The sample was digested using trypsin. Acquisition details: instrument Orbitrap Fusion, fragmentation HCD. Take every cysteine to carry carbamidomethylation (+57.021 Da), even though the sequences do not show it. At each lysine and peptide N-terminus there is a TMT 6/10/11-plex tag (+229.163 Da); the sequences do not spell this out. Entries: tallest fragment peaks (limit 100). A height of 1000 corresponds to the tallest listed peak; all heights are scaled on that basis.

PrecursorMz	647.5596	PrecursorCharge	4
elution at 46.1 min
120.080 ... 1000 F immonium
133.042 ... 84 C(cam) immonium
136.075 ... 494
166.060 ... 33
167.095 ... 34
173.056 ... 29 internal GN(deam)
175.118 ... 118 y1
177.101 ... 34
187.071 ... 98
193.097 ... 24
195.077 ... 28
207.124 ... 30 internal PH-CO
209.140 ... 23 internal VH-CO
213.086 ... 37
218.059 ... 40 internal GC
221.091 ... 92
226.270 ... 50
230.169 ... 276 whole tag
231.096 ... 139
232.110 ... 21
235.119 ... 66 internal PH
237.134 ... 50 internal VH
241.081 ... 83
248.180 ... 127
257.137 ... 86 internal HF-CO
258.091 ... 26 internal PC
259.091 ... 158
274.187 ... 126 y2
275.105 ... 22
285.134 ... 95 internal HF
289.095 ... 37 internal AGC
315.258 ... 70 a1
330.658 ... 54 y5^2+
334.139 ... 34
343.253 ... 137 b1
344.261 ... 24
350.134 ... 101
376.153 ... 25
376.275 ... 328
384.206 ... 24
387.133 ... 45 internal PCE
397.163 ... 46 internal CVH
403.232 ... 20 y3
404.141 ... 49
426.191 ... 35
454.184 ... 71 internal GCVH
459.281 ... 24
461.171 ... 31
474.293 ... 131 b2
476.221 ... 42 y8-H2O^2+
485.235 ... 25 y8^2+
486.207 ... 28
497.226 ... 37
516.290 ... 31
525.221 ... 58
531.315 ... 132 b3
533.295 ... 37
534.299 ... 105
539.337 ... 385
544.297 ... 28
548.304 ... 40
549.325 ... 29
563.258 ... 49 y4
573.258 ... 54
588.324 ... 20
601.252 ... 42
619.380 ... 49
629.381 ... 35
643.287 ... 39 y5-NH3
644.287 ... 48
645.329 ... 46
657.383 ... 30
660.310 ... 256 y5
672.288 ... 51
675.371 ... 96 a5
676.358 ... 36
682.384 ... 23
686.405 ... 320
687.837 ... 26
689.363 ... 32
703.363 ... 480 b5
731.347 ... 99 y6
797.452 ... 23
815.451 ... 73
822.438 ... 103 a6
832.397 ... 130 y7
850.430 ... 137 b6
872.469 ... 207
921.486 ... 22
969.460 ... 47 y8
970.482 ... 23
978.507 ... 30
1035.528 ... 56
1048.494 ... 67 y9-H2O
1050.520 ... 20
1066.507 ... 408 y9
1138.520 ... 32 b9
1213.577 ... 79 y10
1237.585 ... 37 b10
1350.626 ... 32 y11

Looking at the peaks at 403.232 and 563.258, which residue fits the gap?
The difference is 160.026, which corresponds to cysteine (C) with carbamidomethylation, residue mass 160.031.

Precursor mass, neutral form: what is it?
It is 2586.209 Da, since (m/z − 1.00728) × 4 gives that value.

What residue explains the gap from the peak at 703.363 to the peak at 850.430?
The separation is 147.067, consistent with phenylalanine (F) at residue mass 147.068.

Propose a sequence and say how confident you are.
IMGN(deam)GFAGCVHFPHTAPCEVR
Probability: 95%

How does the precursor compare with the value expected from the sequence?
The calculated m/z comes out at 647.5606, for an error of -1.5 ppm.

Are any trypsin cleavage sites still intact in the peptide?
Missed cleavages: none.